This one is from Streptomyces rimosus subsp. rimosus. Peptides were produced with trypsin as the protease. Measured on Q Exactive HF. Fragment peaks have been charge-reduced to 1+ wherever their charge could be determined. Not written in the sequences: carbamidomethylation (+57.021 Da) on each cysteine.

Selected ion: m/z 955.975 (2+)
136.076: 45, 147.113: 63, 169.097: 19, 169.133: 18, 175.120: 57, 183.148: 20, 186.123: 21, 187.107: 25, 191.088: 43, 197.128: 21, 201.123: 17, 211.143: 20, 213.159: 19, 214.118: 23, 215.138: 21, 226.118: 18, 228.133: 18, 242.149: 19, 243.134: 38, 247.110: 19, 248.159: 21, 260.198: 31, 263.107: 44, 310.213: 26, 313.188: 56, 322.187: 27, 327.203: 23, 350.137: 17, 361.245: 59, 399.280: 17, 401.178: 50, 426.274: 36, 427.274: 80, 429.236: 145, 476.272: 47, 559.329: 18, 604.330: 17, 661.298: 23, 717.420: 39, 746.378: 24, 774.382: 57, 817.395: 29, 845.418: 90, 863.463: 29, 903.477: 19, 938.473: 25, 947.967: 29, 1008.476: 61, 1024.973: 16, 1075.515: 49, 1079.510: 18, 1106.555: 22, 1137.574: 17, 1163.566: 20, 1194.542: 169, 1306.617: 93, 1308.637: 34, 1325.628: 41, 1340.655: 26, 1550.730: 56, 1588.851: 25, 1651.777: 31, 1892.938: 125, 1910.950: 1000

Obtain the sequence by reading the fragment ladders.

At charge 2+, a precursor m/z of 955.975 gives a neutral mass of 1909.935 Da.

y series, reading in from the C-terminus, initial value water plus a proton (19.018):
y1 147.113: +128.095 = K
y2 260.198: +113.085 = L/I
y3 361.245: +101.047 = T
y4 476.272: +115.027 = D
y5 604.330: +128.058 = Q
y6 717.420: +113.090 = L/I
y8 903.477: +186.057 = tentatively A + D, or E + G, order unknown
y10 1137.574: +234.097 = tentatively A + Y, or F + S, or H + P, order unknown
Step from the last y ion to MH+: 773.37 = a gap (residues unknown)

b series, read from the N-terminus, beginning at a proton (1.007):
b(n) 401.178: +400.171 = a gap (residues unknown)
b(n) 661.298: +260.120 = tentatively L/I + M(+15.99), or P + Y, order unknown
b(n) 774.382: +113.084 = L/I
b(n) 845.418: +71.036 = A
b(n) 1008.476: +163.058 = Y
b(n) 1079.510: +71.034 = A
b(n) 1194.542: +115.032 = D
b(n) 1550.730: +356.188 = a gap (residues unknown)
b(n) 1651.777: +101.047 = T
Spacing between the final b ion and MH+ minus water: 241.16 = tentatively L/I + Q, order unknown

Together the steps give (400.171 Da)(260.120 Da)LAYADLQDTLK, with each open stretch written as its mass. Mass does not tell L from I, so L stands for either.

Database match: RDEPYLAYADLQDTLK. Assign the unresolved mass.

- RDE: calculated 400.171, observed 400.171
- PY: calculated 260.116, observed 260.120
Whole peptide: calculated 1909.942 Da, measured 1909.935.

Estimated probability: 99%
Identified fragments:
1910.950 → p
1194.542 → b10
845.418 → b7
147.113 → y1
1008.476 → b8
361.245 → y3
774.382 → b6
1550.730 → b13
401.178 → b3
476.272 → y4
136.076 → imm Y
717.420 → y6
1651.777 → b14
260.198 → y2
661.298 → b5
903.477 → y8
1079.510 → b9
350.137 → internal-YAD
1137.574 → y10
604.330 → y5